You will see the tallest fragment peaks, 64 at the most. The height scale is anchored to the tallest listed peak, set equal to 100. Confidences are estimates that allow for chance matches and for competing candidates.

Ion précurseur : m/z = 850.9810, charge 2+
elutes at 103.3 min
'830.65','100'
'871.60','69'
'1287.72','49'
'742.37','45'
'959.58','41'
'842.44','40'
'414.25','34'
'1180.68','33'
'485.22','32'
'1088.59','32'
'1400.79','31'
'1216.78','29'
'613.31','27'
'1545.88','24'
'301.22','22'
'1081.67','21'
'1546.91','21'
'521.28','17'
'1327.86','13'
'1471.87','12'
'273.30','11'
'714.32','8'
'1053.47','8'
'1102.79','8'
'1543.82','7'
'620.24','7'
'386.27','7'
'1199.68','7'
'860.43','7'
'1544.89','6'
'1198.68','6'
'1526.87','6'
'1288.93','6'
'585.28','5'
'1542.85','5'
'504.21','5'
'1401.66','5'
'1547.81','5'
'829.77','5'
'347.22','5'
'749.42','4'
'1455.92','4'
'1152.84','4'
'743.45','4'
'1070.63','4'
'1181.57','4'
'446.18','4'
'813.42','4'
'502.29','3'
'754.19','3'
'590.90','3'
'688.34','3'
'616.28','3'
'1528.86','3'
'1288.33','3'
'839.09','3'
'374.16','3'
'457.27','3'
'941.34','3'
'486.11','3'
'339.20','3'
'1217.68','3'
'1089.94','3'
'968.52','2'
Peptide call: [+229.1629]-ALAQEEPLVFQAR
Estimated probability: 99%
Mods: a TMT 6/10/11-plex tag on the N-terminus; Molecular formula: C74[13C]4H126N19[15N]O22; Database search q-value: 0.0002; Species: Paratrimastix pyriformis; Measured neutral mass: 1699.947 Da; Order not shown by the fragments: none
Ions assigned:
| m/z | ion |
|---|---|
| 374.16 | y3 |
| 521.28 | y4 |
| 620.24 | y5 |
| 830.65 | y7 |
| 959.58 | y8 |
| 1088.59 | y9 |
| 1216.78 | y10 |
| 1287.72 | y11 |
| 1400.79 | y12 |
| 301.22 | b1 |
| 414.25 | b2 |
| 485.22 | b3 |
| 613.31 | b4 |
| 742.37 | b5 |
| 871.60 | b6 |
| 968.52 | b7 |
| 1081.67 | b8 |
| 1180.68 | b9 |
| 1327.86 | b10 |
| 1455.92 | b11 |
| 1526.87 | b12 |
| 504.21 | y4-NH3 |
| 813.42 | y7-NH3 |
| 1070.63 | y9-H2O |
| 1198.68 | y10-H2O |
| 1199.68 | y10-NH3 |
| 273.30 | a1 |
| 386.27 | a2 |
| 457.27 | a3 |
| 585.28 | a4 |
| 714.32 | a5 |
| 842.44 | p-H2O++ |
| 486.11 | b3 iso1 |
| 743.45 | b5 iso1 |
| 1181.57 | b9 iso1 |
| 1217.68 | y10 iso1 |
| 1401.66 | y12 iso1 |

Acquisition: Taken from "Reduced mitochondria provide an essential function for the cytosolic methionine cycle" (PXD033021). Species sampled: Paratrimastix pyriformis. Recorded for this sample: material: cells; tmt channels: differential centrifugation subcellular fractions (LOPIT). The proteins had been digested by trypsin. The peptide ions were fragmented by CID; the mass spectrometer was Orbitrap Fusion. Fragments were measured at unit resolution, so match them within 0.5 m/z.